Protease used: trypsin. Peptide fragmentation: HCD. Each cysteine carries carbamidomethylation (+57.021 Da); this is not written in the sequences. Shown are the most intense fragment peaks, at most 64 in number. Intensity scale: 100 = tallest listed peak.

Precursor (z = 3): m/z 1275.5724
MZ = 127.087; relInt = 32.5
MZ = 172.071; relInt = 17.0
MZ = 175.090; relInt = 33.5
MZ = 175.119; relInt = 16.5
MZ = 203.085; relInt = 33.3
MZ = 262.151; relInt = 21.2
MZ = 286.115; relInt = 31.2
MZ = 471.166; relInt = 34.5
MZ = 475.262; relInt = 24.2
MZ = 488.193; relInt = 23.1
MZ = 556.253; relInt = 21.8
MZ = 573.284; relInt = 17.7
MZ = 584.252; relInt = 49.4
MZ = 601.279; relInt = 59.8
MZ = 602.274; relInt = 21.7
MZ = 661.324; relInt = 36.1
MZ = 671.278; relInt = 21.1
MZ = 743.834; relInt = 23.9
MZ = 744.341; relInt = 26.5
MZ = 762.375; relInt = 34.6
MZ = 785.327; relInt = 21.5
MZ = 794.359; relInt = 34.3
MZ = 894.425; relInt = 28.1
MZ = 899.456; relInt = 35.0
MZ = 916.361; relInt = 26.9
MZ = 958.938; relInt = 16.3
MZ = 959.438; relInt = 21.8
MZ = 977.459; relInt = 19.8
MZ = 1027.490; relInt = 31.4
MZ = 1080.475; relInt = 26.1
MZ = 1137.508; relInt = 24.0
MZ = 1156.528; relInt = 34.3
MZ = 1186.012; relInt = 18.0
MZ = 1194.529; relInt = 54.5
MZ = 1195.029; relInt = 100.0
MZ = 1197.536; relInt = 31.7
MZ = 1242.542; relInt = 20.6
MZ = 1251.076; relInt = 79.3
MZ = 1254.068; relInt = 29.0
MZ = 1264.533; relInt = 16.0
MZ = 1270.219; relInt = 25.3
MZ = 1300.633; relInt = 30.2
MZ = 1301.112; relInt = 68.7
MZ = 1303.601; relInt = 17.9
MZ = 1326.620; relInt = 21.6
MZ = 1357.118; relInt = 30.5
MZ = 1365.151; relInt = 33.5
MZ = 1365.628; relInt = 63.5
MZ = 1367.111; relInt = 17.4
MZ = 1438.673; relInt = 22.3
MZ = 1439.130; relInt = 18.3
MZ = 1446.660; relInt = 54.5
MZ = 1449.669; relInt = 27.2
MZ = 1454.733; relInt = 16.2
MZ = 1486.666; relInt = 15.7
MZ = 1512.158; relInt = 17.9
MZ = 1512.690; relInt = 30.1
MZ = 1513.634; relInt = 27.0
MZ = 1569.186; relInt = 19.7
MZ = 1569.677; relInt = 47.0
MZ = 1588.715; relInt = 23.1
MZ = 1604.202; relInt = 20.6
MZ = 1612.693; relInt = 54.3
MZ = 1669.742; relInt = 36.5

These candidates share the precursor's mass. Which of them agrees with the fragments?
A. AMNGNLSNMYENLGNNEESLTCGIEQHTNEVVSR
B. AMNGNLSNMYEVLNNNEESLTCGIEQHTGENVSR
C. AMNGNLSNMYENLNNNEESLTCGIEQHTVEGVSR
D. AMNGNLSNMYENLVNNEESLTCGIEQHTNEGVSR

B fits best. Matching the b and y ions to the spectrum gives 10 for A, 25 for B, 10 for C and 22 for D.

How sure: confident
Ion assignments:
- y1, 175.119
- y2, 262.151
- y4, 475.262
- y6, 661.324
- y7, 762.375
- y9, 1027.490
- y10, 1156.528
- y12, 1326.620
- y13, 1486.666
- y13++, 743.834
- y14++, 794.359
- y16++, 894.425
- y17++, 958.938
- y19++, 1080.475
- y20++, 1137.508
- y21++, 1194.529
- y22++, 1251.076
- y24++, 1365.151
- y25++, 1446.660
- y26++, 1512.158
- y27++, 1569.186
- y28++, 1612.693
- b2, 203.085
- b5, 488.193
- b6, 601.279
- y14-H2O, 1569.677
- y21-NH3++, 1186.012
- y22-NH3++, 1242.542
- y28-NH3++, 1604.202
- b5-NH3, 471.166
- b6-NH3, 584.252
- b7-NH3, 671.278
- b8-NH3, 785.327
- b9-NH3, 916.361
- a2, 175.090
- a6, 573.284
- NG internal, 172.071
- NGN internal, 286.115
- y13++ isotope, 744.341
- y17++ isotope, 959.438
- y21++ isotope, 1195.029